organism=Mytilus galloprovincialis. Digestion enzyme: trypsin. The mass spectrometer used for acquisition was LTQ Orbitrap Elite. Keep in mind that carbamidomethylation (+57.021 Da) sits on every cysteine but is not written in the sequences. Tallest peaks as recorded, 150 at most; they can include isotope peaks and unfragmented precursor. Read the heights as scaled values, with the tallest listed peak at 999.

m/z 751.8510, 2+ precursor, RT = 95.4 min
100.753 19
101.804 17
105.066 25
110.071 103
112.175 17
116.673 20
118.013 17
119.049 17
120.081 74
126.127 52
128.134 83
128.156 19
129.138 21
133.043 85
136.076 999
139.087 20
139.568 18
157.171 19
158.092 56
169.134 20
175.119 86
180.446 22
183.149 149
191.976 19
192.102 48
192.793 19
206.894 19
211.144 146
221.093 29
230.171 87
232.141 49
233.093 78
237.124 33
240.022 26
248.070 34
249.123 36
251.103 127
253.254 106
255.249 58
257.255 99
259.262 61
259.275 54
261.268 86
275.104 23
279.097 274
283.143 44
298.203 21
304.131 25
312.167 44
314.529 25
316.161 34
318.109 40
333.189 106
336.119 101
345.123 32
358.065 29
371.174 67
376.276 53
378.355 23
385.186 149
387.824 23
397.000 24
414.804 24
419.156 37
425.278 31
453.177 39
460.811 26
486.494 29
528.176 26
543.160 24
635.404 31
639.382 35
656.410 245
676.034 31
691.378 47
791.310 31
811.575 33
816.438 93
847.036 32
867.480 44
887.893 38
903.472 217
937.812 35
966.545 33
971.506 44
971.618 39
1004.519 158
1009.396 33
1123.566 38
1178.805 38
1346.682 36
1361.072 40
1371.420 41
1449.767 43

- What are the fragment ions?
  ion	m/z
y1 +R	175.119
y2 +G	232.141
y3 +T	333.189
y6 +PLI	656.410
y7 +C	816.438
y8 +S	903.472
y9 +T	1004.519
b2 +YD	279.097
b3 +G	336.119
y1-NH3	158.092
y3-NH3	316.161
y6-NH3	639.382
b3-H2O	318.109
a2	251.103
int(PL-CO)	183.149
int(PL)	211.144
int(GY)	221.093
int(SC)	248.070
int(SCP)	345.123
int(CPL)	371.174
int(PLIT)	425.278
immonium C(cam)	133.043
immonium Y	136.076

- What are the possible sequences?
  YDGYTSCPLITGR - 0.99

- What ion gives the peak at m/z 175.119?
  m/z 175.119 is due to y1, that is, the last residue (R), charge 1+.